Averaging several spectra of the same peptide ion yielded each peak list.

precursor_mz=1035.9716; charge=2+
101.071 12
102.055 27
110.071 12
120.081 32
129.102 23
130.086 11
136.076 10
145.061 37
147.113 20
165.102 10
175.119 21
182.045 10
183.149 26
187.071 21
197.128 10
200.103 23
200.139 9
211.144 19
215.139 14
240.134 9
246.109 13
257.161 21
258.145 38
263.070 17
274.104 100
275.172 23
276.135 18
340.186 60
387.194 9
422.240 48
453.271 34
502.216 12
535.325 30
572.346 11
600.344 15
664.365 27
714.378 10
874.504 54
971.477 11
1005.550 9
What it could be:
  SGEIDM[Oxidation]TN[Deamidated]NSMPIELFQK	55%
  SGEIDM[Oxidation]TNN[Deamidated]SMPIELFQK	40%
Positional isomers that this scan does not fully resolve.
Peak annotations, assuming the first: 101.071 [imm(Q)]; 102.055 [imm(E)]; 120.081 [imm(F)]; 129.102 [y1-H2O]; 130.086 [y1-NH3]; 145.061 [b2]; 147.113 [y1]; 183.149 [internal PI-CO]; 187.071 [internal GE]; 211.144 [internal PI]; 246.109 [a3]; 257.161 [y2-H2O]; 258.145 [y2-NH3]; 263.070 [internal DM[Oxidation]]; 274.104 [b3]; 275.172 [y2]; 276.135 [internal FQ]; 340.186 [internal PIE]; 422.240 [y3]; 453.271 [internal PIEL]; 502.216 [b5]; 535.325 [y4]; 600.344 [internal PIELF]; 664.365 [y5]; 874.504 [y7]; 1005.550 [y8]

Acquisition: Species: Escherichia coli. The peptide ions were fragmented by HCD.